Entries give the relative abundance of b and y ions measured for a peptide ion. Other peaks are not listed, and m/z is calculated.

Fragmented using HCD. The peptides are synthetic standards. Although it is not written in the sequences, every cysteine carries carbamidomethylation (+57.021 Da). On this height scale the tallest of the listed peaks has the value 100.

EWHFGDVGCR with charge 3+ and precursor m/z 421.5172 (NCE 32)
168.078 2 y2^2
175.119 18 y1
196.589 2 y3^2
246.123 2 y4^2
335.150 15 y2
392.171 100 y3
453.188 5 b3
474.211 4 y8^2
491.239 16 y4
606.266 2 y5
663.288 4 y6
772.305 4 b6
810.356 4 y7

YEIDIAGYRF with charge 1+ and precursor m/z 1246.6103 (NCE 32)
293.113 29 b2
322.187 4 y2
406.197 5 b3
485.251 4 y3
521.224 30 b4
542.272 7 y4
613.309 8 y5
634.308 4 b5
705.345 2 b6
726.393 100 y6
762.367 3 b7
841.420 3 y7
925.430 1 b8
954.504 23 y8
1081.531 9 b9
1083.547 1 y9

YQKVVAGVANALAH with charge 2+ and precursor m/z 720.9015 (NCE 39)
156.077 100 y1
227.114 51 y2
292.129 54 b2
340.198 16 y3
411.235 10 y4
420.224 7 b3
519.293 30 b4
525.278 7 y5
551.306 1 b11^2
596.315 8 y6
618.361 4 b5
689.398 2 b6
695.383 2 y7
746.420 2 b7
752.405 6 y8
823.442 7 y9
845.488 1 b8
922.510 7 y10
1021.579 3 y11
1149.674 2 y12

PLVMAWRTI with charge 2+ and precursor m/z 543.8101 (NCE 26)
132.102 3 y1
211.144 77 b2
233.150 3 y2
310.213 42 b3
389.251 8 y3
427.739 6 b7^2
441.253 16 b4
512.290 9 b5
575.330 30 y4
646.367 69 y5
698.369 1 b6
777.408 75 y6
854.471 3 b7
876.476 100 y7
989.560 23 y8

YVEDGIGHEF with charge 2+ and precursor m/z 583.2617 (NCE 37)
166.086 100 y1
263.139 38 b2
432.188 46 y3
489.209 45 y4
659.315 23 y6
774.342 17 y7
903.384 29 y8
1002.453 8 y9

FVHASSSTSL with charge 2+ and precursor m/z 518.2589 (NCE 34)
110.071 16 immonium H
132.102 80 y1
219.134 100 y2
247.144 3 b2
320.182 3 y3
384.203 61 b3
455.240 41 b4
542.272 29 b5
629.304 22 b6
652.315 3 y7
716.336 20 b7
789.374 8 y8
817.384 14 b8
904.416 9 b9

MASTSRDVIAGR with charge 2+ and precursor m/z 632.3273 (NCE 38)
175.119 100 y1
203.085 54 b2
232.140 79 y2
290.117 18 b3
303.178 33 y3
416.262 28 y4
424.700 7 b8^2
437.249 8 y8^2
487.773 15 y9^2
515.330 86 y5
566.807 16 y11^2
630.357 52 y6
634.298 18 b6
749.325 70 b7
848.393 43 b8
961.477 39 b9
1089.536 33 b11

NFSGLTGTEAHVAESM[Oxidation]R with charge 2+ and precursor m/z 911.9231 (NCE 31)
175.119 16 y1
262.119 100 b2
349.151 18 b3
406.172 29 b4
409.186 30 y3
458.719 3 y8^2
519.256 21 b5
538.229 12 y4
558.259 3 b11^2
573.764 4 y10^2
602.275 21 y11^2
609.266 68 y5
620.304 13 b6
643.312 23 b13^2
652.799 37 y12^2
708.334 35 y6
709.341 16 y13^2
737.851 20 y14^2
751.350 6 b15^2
778.373 5 b8
781.367 78 y15^2
845.393 44 y7
854.902 15 y16^2
907.416 3 b9
916.431 36 y8
978.453 7 b10
1045.473 25 y9
1115.512 19 b11
1146.521 16 y10
1203.542 58 y11
1214.580 19 b12
1285.617 42 b13
1304.590 63 y12
1414.660 6 b14
1417.674 9 y13
1474.695 16 y14
1561.728 20 y15

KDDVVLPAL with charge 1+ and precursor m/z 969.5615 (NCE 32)
244.129 17 b2
300.192 19 y3
359.156 17 b3
413.276 21 y4
458.225 28 b4
557.293 41 b5
670.377 100 b6
767.430 7 b7

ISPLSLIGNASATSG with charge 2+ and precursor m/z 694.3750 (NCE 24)
163.071 68 y2
201.123 16 b2
264.119 48 y3
298.176 22 b3
335.156 10 y4
411.260 28 b4
422.188 23 y5
493.225 18 y6
498.292 26 b5
607.268 8 y7
611.376 84 b6
664.290 100 y8
724.460 90 b7
777.374 42 y9
781.482 10 b8
895.525 12 b9
966.562 22 b10
977.490 17 y11
1053.594 8 b11
1124.631 15 b12
1225.679 14 b13

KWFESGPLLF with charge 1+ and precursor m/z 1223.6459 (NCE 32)
166.086 4 y1
279.170 27 y2
315.182 39 b2
462.250 35 b3
489.307 35 y4
546.329 10 y5
591.293 46 b4
678.325 40 b5
735.346 61 b6
762.403 6 y7
832.399 19 b7
909.472 8 y8
945.483 77 b8
1058.567 100 b9

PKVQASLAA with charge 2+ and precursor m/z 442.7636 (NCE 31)
161.092 100 y2
226.155 31 b2
306.179 9 b6^2
325.223 14 b3
362.721 12 b7^2
453.282 11 b4
524.319 27 b5
611.351 51 b6
724.435 56 b7
795.472 16 b8